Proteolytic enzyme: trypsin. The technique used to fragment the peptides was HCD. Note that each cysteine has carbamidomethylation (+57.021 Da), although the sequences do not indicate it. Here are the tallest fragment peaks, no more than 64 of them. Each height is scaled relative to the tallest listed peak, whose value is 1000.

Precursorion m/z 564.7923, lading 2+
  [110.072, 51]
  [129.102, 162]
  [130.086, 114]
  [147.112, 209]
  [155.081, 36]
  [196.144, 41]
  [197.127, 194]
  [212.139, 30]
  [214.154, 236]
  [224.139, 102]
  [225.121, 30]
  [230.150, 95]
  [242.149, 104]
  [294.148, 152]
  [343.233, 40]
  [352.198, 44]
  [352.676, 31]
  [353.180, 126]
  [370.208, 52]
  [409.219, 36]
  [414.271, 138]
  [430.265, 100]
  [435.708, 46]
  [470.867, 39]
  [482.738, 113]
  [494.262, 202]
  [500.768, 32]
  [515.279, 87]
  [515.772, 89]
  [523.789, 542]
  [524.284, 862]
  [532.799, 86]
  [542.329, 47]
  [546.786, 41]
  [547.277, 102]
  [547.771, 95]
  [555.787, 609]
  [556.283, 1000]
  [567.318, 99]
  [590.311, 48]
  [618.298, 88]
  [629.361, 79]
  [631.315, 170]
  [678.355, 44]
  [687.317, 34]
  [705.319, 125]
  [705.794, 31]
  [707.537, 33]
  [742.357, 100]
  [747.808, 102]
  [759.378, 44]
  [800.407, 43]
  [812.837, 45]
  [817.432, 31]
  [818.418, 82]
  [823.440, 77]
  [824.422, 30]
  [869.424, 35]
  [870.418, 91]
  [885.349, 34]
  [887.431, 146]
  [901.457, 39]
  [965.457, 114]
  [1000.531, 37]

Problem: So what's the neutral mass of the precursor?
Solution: Neutral mass = 2 × (m/z − 1.00728) = 1127.570 Da.

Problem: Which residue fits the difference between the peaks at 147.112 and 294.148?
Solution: Observed difference: 147.036. Matching residue: methionine (M) with oxidation. Residue mass: 147.035.

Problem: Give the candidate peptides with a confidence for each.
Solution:
#1 QLQQHSLM[Oxidation]K (secure, 99%)

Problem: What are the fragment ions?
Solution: y1 = 147.112 | y2 = 294.148 | y4 = 494.262 | y5 = 631.315 | y6 = 759.378 | y7 = 887.431 | y8 = 1000.531 | y8 2+ = 500.768 | b2 = 242.149 | b3 = 370.208 | y1-H2O = 129.102 | y1-NH3 = 130.086 | y2-CH4SO = 230.150 | y3-CH4SO = 343.233 | y4-CH4SO = 430.265 | y6-NH3 = 742.357 | y7-CH4SO = 823.440 | y7-H2O = 869.424 | y7-NH3 = 870.418 | y7-NH3 2+ = 435.708 | b2-H2O = 224.139 | b2-NH3 = 225.121 | b3-H2O = 352.198 | b3-NH3 = 353.180 | b5-NH3 = 618.298 | b6-H2O 2+ = 352.676 | b7-H2O = 817.432 | b7-NH3 = 818.418 | b7-H2O 2+ = 409.219 | b8-NH3 = 965.457 | b8-H2O 2+ = 482.738 | a2 = 214.154 | precursor-H2O 2+ = 555.787 | precursor-NH3 2+ = 556.283 | immonium H = 110.072

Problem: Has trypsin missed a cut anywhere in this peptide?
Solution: None.

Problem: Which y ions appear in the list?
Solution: y1, y2, y4, y5, y6, y7 and y8.

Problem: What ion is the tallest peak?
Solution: The peak at m/z 556.283 is the ion precursor-NH3 2+, which here means the whole peptide after loss of ammonia.

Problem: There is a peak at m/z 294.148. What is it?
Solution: m/z 294.148, ion y2, the last 2 residues (MK), charge 1+.